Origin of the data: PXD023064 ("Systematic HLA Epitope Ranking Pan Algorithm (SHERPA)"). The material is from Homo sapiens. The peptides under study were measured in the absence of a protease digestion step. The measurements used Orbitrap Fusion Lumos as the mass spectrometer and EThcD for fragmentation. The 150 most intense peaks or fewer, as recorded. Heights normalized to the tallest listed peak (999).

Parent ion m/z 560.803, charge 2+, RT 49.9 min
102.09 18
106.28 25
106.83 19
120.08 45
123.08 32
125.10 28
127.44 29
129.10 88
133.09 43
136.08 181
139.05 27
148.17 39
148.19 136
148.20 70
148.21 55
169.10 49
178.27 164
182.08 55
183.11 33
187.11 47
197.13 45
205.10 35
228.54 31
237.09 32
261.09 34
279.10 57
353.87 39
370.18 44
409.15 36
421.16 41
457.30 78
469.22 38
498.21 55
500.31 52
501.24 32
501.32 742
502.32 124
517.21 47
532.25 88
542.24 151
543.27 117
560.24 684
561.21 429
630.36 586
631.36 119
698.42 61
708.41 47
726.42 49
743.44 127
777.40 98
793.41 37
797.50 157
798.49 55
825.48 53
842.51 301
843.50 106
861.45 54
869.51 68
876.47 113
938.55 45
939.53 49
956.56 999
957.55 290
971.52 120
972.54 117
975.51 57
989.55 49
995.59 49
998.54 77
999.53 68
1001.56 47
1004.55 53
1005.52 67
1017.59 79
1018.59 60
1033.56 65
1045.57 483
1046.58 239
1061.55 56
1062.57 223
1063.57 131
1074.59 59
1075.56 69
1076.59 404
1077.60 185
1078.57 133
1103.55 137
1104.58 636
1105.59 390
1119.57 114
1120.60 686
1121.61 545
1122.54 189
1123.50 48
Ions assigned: y1 182.08, z6 777.40, z7 876.47, b6 726.42, b7 825.48, b8 939.53, c4 501.32, c5 630.36, c6 743.44, c7 842.51, c8 956.56, y2-17 279.10, b6-18 708.41, c4-1 500.31, a6 698.42, prec 1120.60, immonium Y 136.08, c4 isotope 502.32, c5 isotope 631.36, c8 isotope 957.55
Top candidate: EVVRELVNY, high, 99%
Mods: none | Formula: C50H81N13O16 | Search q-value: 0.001 | Protein: Ankyrin-1 (ANK1, P16157) | Neutral mass: 1119.591 Da | Order taken from the database: E1-V2